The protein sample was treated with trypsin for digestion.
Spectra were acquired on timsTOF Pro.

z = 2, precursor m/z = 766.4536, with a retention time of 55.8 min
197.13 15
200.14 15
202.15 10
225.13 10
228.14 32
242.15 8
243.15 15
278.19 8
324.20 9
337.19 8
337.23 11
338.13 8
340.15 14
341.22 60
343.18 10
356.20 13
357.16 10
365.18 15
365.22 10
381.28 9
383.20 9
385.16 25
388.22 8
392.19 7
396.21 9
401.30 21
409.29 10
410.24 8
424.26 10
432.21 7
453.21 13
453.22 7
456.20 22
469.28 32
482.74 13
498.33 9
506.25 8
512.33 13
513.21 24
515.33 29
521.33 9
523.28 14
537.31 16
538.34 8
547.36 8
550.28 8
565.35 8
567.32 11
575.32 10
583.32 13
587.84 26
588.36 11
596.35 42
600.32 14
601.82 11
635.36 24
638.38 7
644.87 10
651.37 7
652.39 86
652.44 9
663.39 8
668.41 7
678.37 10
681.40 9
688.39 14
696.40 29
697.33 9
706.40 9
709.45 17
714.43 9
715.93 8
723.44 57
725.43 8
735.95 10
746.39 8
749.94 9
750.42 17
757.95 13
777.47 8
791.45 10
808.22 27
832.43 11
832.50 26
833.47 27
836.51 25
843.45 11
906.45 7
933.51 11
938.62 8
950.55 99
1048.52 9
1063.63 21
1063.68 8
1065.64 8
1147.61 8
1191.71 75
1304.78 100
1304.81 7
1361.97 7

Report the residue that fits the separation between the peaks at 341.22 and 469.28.
A difference of 128.06 is observed; it matches glutamine (Q), residue mass 128.06.

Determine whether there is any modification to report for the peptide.
No reportable modification.

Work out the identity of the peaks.
515.33  y4
652.39  y5
723.44  y6
836.51  y7
950.55  y8
1063.63  y9
1191.71  y10
596.35  y10^2
1304.78  y11
709.45  y12^2
341.22  b3
469.28  b4
696.40  b6
635.36  y5-NH3
706.40  y6-NH3
410.24  y7-NH3^2
587.84  y10-NH3^2
200.14  a2
668.41  a6
757.95  p-NH3^2
242.15  internal IQ

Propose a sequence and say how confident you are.
NLIQLNLAHNILR [99%]